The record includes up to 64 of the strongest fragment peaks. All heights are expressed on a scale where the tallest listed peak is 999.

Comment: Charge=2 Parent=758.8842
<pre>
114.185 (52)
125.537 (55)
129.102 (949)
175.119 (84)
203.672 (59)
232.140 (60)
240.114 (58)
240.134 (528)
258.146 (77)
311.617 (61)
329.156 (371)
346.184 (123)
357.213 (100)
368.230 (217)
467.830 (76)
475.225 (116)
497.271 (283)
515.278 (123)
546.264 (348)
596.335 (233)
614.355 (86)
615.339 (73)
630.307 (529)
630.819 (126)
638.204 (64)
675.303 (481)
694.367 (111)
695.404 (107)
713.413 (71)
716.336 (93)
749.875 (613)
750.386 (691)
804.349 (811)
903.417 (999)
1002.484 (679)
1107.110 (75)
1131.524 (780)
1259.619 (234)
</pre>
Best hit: EKKEVVEEAENGR
Estimated probability: 0.99
Calculated monoisotopic mass: 1515.7529 Da; Precursor mass error: +0.6 ppm; Explained intensity: 77%; Bonds covered: 12 of 12; From protein: Prothymosin alpha (PTMA, P06454); Taxon: Homo sapiens; Precursor neutral mass: 1515.754 Da; Stretches of unproven order: none
What each peak is:
m/z 903.42: y8+
m/z 804.35: y7+
m/z 1131.52: y10+
m/z 1002.48: y9+
m/z 749.88: parent-H2O++
m/z 630.31: y11++
m/z 240.13: b2-H2O+
m/z 675.30: y6+
m/z 329.16: y3-NH3+
m/z 546.26: y5+
m/z 497.27: b4-H2O+
m/z 1259.62: y11+
m/z 596.34: b5-H2O+
m/z 368.23: b3-H2O+
m/z 346.18: y3+
m/z 515.28: b4+
m/z 475.23: y4+
m/z 694.37: y12++
m/z 695.40: b6-H2O+
m/z 357.21: b6++
m/z 614.36: b5+
m/z 175.12: y1+
m/z 258.15: b2+
m/z 713.41: b6+
m/z 232.14: y2+

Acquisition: Organism(s): Homo sapiens. Sample details: material: cell line; strain: PEO1. The protease here was trypsin. MS2 fragmentation method: HCD.